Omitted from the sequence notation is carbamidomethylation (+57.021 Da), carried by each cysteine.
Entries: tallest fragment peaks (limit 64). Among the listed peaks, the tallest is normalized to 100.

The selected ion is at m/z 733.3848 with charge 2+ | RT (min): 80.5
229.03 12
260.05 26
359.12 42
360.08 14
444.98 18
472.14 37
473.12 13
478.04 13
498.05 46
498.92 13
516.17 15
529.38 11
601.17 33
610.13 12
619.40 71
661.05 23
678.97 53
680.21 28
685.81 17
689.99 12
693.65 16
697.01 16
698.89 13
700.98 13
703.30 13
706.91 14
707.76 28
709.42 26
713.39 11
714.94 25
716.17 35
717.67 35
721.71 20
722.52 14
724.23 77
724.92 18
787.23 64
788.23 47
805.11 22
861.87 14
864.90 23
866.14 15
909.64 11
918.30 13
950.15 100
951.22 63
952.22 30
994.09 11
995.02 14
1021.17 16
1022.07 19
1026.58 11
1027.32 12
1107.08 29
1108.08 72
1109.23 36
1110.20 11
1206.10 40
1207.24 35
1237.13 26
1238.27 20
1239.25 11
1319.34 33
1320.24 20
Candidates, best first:
1) DIESAYWELVIK (99%)
Mods: none | Cleavages seen: 9 of 11 | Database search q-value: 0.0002 | Observed mass: 1464.755 Da | Order not fixed by the main ion series: D1-I2, E3-S4
Peak identities: 950.15: y7 | 724.23: prec-H2O++ | 619.40: y10++ | 787.23: y6 | 951.22: y7 isotope | 678.97: b6 | 498.05: b5-H2O | 359.12: y3 | 1206.10: b10 | 472.14: y4 | 1207.24: b10 isotope | 1319.34: b11 | 601.17: y5 | 1107.08: b9 | 260.05: y2 | 661.05: b6-H2O | 1320.24: b11 isotope | 444.98: b4 | 1021.17: y8 | 516.17: b5 | 360.08: y3 isotope | 498.92: b5-H2O isotope | 473.12: y4 isotope | 229.03: b2 | 994.09: b8

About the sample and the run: Peptides were generated by digestion with trypsin. Frag. method: CID. Low-resolution MS/MS; allow 0.5 m/z on fragment masses.